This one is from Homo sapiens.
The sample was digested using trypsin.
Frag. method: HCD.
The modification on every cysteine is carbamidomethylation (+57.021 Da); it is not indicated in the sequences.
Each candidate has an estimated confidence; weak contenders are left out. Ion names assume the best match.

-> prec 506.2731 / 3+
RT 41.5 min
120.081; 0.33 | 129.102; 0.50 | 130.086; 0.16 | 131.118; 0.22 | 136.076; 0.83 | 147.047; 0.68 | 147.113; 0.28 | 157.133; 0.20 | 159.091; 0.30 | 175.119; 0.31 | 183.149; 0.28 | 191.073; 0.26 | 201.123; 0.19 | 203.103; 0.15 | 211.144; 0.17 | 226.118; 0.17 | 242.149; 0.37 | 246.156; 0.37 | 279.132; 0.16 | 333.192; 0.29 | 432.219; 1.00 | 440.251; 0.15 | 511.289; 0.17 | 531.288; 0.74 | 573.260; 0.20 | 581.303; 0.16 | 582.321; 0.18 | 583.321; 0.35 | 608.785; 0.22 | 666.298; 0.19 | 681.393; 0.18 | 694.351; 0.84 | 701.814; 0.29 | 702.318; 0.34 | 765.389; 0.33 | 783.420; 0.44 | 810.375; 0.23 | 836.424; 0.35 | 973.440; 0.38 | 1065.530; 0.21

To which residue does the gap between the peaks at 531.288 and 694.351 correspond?
The spacing comes out at 163.063. That corresponds to tyrosine (Y), residue mass 163.063.

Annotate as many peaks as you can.
175.119 is y1+ +R; 246.156 is y2+ +A; 432.219 is y4+ +GE; 531.288 is y5+ +V; 694.351 is y6+ +Y; 765.389 is y7+ +A; 836.424 is y8+ +A; 1065.530 is y10+ +TQ; 242.149 is b2+ +LQ; 681.393 is b6+; 581.303 is y11-NH3++; 183.149 is PL-CO internal; 211.144 is PL internal; 226.118 is QP internal; 440.251 is QPLT internal; 511.289 is PLTQA internal; 582.321 is PLTQAA internal; 136.076 is imm(Y)

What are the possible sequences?
LQPLTQAAYVGEAR [0.99]

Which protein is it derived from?
Programmed cell death protein 7 (PDCD7, Q8N8D1), residues 223 to 236.

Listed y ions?
y1, y2, y4, y5, y6, y7, y8 and y10.